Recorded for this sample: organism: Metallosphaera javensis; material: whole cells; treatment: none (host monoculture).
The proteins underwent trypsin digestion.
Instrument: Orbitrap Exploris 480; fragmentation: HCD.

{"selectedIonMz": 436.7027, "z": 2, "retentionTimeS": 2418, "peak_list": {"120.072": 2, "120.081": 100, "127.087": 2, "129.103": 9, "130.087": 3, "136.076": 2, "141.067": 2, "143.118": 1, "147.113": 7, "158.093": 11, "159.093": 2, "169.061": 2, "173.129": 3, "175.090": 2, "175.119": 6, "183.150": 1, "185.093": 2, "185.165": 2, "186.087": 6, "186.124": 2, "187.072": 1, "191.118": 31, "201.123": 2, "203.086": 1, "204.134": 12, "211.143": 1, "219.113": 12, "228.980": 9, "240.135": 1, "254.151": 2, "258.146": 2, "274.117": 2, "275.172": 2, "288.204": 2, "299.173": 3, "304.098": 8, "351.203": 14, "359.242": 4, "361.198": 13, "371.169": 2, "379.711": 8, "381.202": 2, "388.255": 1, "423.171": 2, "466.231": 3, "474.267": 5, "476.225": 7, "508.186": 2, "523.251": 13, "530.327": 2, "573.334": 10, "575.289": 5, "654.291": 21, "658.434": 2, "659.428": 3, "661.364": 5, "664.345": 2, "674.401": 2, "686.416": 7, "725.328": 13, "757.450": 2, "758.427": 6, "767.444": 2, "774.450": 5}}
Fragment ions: 147.113: y1 +K, 204.134: y2 +G, 351.203: y3 +F, 466.231: y4 +D, 523.251: y5 +G, 654.291: y6 +M, 725.328: y7 +A, 219.113: b2 +FA, 129.103: y1-H2O, 130.087: y1-NH3, 186.124: y2-H2O, 191.118: a2, 175.090: internal AM-CO, 203.086: internal AM, 304.098: internal MGD, 120.081: imm F
Proposed sequence: FAMGDFGK
Assignment confidence: 99%
Lower-ranked matches: none
Monoisotopic mass: 871.3898 Da | Precursor error: +1.2 ppm | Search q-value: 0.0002 | Measured neutral mass: 871.391 Da
Probable second peptide in the scan: NALVDALR (2+), giving 175.119: y1, 186.087: b2, 288.204: y2, 299.173: b3, 359.242: y3, 474.267: y4, 573.334: y5, 686.416: y6